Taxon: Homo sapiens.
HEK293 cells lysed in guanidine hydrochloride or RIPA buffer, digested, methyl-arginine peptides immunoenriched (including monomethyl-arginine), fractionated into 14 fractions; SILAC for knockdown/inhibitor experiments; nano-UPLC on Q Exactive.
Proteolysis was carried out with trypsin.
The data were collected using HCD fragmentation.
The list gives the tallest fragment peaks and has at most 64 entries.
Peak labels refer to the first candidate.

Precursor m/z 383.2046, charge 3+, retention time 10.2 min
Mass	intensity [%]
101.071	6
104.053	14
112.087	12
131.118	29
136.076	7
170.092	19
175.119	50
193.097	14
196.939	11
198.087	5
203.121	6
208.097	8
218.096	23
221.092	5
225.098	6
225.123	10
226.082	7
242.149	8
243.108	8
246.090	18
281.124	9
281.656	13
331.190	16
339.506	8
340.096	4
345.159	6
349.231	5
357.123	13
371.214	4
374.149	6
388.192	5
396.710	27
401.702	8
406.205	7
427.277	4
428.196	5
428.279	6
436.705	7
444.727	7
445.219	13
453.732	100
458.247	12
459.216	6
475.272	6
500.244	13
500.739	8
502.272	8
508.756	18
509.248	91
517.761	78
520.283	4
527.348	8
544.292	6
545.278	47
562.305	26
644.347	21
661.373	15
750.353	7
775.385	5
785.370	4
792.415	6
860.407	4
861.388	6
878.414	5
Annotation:
453.732	y8^2
509.248	y9-NH3^2
517.761	y9^2
175.119	y1
545.278	y5-NH3
396.710	y7^2
562.305	y5
218.096	internal NM-CO
644.347	y6-NH3
246.090	internal NM
508.756	y9-H2O^2
331.190	y6^2
661.373	y6
104.053	imm(M)
281.656	y5^2
445.219	y8-NH3^2
112.087	imm(R-NH3)
458.247	y4-NH3
225.123	b2-NH3
242.149	b2
243.108	internal QN
444.727	y8-H2O^2
101.071	imm(Q)
345.159	internal NMV
792.415	y7
544.292	y5-H2O
374.149	internal QNM
475.272	y4
388.192	internal SSGR
775.385	y7-NH3
371.214	y3-NH3
Putative peptide: IQNMVSSGRR
Confidence: 99%
Lower-ranked matches: none in contention
Error: -0.7 ppm
Share of listed intensity explained: 72%
Cleavages seen: 7 of 9
Species: Homo sapiens
Observed mass: 1146.592 Da
Order taken from the database: S7-R9